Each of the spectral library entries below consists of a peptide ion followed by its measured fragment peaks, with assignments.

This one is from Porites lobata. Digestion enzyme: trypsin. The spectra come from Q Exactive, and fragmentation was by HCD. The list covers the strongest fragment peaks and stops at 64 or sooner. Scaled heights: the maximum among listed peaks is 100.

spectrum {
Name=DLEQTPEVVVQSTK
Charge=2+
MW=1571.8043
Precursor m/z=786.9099
#Mass,Rel. Int. %,annotation
109.617,6,
129.066,6,
129.102,4,y1-H2O
136.076,5,
147.076,5,
147.113,4,y1
180.102,2,
183.113,2,
184.108,2,
185.092,2,
201.123,49,a2
210.025,9,
212.103,12,internal QT-H2O
213.087,7,
215.139,5,internal LE-CO
227.103,4,internal PE
229.118,33,b2
230.113,10,internal QT
240.098,20,internal EQ-H2O
243.134,5,internal LE
244.130,4,
258.108,11,internal EQ
262.118,2,
295.066,5,
324.119,4,
326.170,10,internal PEV
330.166,4,a3
335.192,13,y3
340.150,2,b3-H2O
341.145,10,internal EQT-H2O
343.197,4,
358.161,15,b3
359.158,2,internal EQT
371.192,2,internal LEQ
375.187,5,
425.238,7,internal PEVV
445.241,4,y4-H2O
446.223,2,y4-NH3
463.250,14,y4
486.219,5,b4
493.779,15,y9++
500.234,2,
535.297,2,y10-H2O++
544.303,2,y10++
556.783,5,
562.319,22,y5
569.255,4,b5-H2O
570.241,2,b5-NH3
587.266,15,b5
590.325,4,
599.328,6,y11-H2O++
652.365,4,internal PEVVVQ
654.842,5,
661.386,14,y6
760.454,9,y7
777.907,4,precursor-H2O++
889.501,3,y8
986.551,100,y9
1087.598,22,y10
1112.555,6,
1197.650,4,y11-H2O
1198.629,6,y11-NH3
1215.654,5,y11
1229.623,4,
}
Est. probability: 99%

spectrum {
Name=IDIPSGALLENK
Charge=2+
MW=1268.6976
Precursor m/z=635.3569
#Mass,Rel. Int. %,annotation
101.071,4,
103.168,5,
120.081,29,
129.102,10,y1-H2O
136.076,18,
147.113,6,y1
157.097,6,internal PS-CO
157.133,5,
175.119,4,
183.113,6,
183.149,5,internal IP-CO
185.092,9,internal PS
185.165,3,
199.181,4,internal LL-CO
200.103,3,
201.123,20,a2
207.113,3,
210.025,5,
211.144,5,internal IP
219.149,37,
226.119,5,
227.175,6,internal LL
229.118,64,b2
235.108,6,
242.113,3,internal PSG
242.150,4,internal GAL
244.129,4,y2-NH3
247.144,28,
261.156,13,y2
272.172,4,
296.196,3,
313.150,9,internal PSGA
314.207,4,a3
319.172,3,
326.171,3,internal DIP
336.119,8,
342.202,9,b3
372.187,4,y3-H2O
390.198,6,y3
398.240,3,
418.241,6,
426.235,12,internal PSGAL
464.759,76,y9++
503.283,10,y4
511.325,4,
521.301,11,y10++
539.319,9,internal PSGALL
616.366,7,y5
647.387,3,
662.310,5,
668.361,10,
687.403,3,y6
744.424,15,y7
777.337,8,
782.405,3,
819.439,4,
831.457,25,y8
910.499,6,y9-H2O
911.491,5,y9-NH3
924.405,15,
928.510,100,y9
1023.474,20,
1041.596,6,y10
1156.620,4,y11
}
Est. probability: 99%

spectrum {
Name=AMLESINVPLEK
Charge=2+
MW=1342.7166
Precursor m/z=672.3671
#Mass,Rel. Int. %,annotation
97.393,2,
99.946,2,
101.071,5,
102.055,3,imm E
104.053,6,imm M
110.072,7,
120.081,8,
127.087,39,
129.102,6,y1-H2O
130.086,6,y1-NH3
136.076,8,
147.113,10,y1
171.112,3,
173.128,5,internal SI-CO
175.090,50,a2
179.048,5,
183.149,6,internal PL-CO
186.124,2,internal NV-CO
197.128,3,internal VP
201.123,5,internal SI
203.085,69,b2
210.025,5,
211.144,12,internal PL
214.118,3,internal NV
215.139,17,internal LE-CO
217.082,4,internal ES
217.137,6,internal ML-CO
228.134,2,internal IN
242.149,2,
243.134,25,internal LE
245.131,4,internal ML
258.145,9,y2-H2O
271.147,6,
276.155,11,y2
308.091,2,
312.155,5,internal LES-H2O
315.166,4,internal SIN
316.169,15,b3
330.166,7,internal LES
340.186,11,internal PLE
366.177,4,
374.174,3,internal MLE
381.250,4,
385.190,4,
389.185,24,
389.238,3,y3
414.235,3,internal SINV
417.216,2,a4
444.208,2,internal ESIN
445.211,4,b4
468.282,5,y4-H2O
486.292,100,y4
514.233,3,b5-H2O
525.267,4,
562.321,3,y10-H2O++
585.360,11,y5
699.403,22,y6
812.488,10,y7
858.436,3,b8
899.519,45,y8
977.517,3,
1010.551,6,y9-H2O
1028.561,23,y9
1141.646,13,y10
}
Est. probability: 99%

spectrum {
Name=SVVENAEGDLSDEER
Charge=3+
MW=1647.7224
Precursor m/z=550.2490
#Mass,Rel. Int. %,annotation
114.091,5,
120.081,6,
129.102,7,
130.050,5,
136.076,12,
147.113,6,
157.061,4,
158.092,6,y1-NH3
159.113,71,a2
171.113,6,
173.128,7,internal LS-CO
175.119,22,y1
186.087,8,internal NA
187.108,37,b2
199.107,5,
199.180,100,
201.087,5,internal AE
201.123,18,internal LS
203.066,5,internal SD
210.025,5,
215.139,4,
227.175,52,
229.118,15,internal VE
239.114,14,
244.093,4,internal EN
277.155,6,
286.175,9,b3
297.120,6,internal ENA-H2O
304.161,20,y2
315.129,8,internal ENA
318.135,4,y5++
328.223,9,
343.161,12,internal VEN
357.250,15,
387.210,26,
414.198,10,internal VENA
415.192,6,y3-H2O
415.219,5,b4
428.729,9,
433.204,32,y3
437.735,19,
485.308,5,
487.178,5,
490.261,10,
512.236,5,b5-NH3
529.260,5,b5
533.250,9,
548.231,36,y4
582.290,7,b6-H2O
583.273,5,b6-NH3
600.295,10,b6
600.340,7,
635.263,97,y5
676.361,13,
748.346,23,y6
773.414,54,
786.434,6,
863.377,7,y7
873.466,47,
874.464,63,
901.387,5,b9
902.386,7,y8-H2O
920.394,22,y8
1049.438,8,y9
}
Est. probability: 99%